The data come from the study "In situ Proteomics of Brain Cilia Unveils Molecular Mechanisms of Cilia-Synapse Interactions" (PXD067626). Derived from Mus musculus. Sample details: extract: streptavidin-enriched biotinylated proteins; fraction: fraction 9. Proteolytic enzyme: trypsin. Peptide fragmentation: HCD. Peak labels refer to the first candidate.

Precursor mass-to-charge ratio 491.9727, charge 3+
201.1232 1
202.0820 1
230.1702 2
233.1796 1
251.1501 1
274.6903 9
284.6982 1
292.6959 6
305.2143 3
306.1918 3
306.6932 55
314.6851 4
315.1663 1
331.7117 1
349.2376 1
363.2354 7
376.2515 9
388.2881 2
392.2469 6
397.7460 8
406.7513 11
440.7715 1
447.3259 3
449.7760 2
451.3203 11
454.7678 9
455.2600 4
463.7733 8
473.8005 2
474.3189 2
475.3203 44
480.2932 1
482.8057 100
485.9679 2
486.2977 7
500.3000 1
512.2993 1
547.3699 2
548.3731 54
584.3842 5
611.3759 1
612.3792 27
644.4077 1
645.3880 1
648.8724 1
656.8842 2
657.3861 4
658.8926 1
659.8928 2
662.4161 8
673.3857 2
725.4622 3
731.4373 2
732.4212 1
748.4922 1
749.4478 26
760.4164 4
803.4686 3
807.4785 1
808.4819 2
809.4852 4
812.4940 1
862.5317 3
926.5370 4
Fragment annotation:
201.1232: internal IS
202.0820: internal SN
251.1501: internal HI
274.6903: y2²⁺
305.2143: tag ion
306.6932: b3²⁺
315.1663: internal ISN
331.7117: y3²⁺
363.2354: b4²⁺
376.2515: b1
397.7460: b5-H2O²⁺
406.7513: b5²⁺
447.3259: a2
451.3203: y1
454.7678: b6-H2O²⁺
455.2600: b6-NH3²⁺
463.7733: b6²⁺
475.3203: b2
485.9679: p-H2O³⁺
486.2977: p-NH3³⁺
500.3000: y6²⁺
512.2993: b7²⁺
548.3731: y2
584.3842: a3
612.3792: b3
644.4077: y3-H2O
645.3880: y3-NH3
662.4161: y3
725.4622: b4
731.4373: y4-H2O
732.4212: y4-NH3
749.4478: y4
812.4940: b5
862.5317: y5
926.5370: b6
Potential peptides:
1) [+304.2071]-AVHISNPK[+304.2071], probability 0.99
PTMs: a TMTpro tag on the N-terminus and a TMTpro tag on K8; Elemental formula: C54[13C]14H114N14[15N]4O17; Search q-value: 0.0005; Source protein: Phenylalanine--tRNA ligase beta subunit (Farsb, Q9WUA2); Observed mass: 1472.896 Da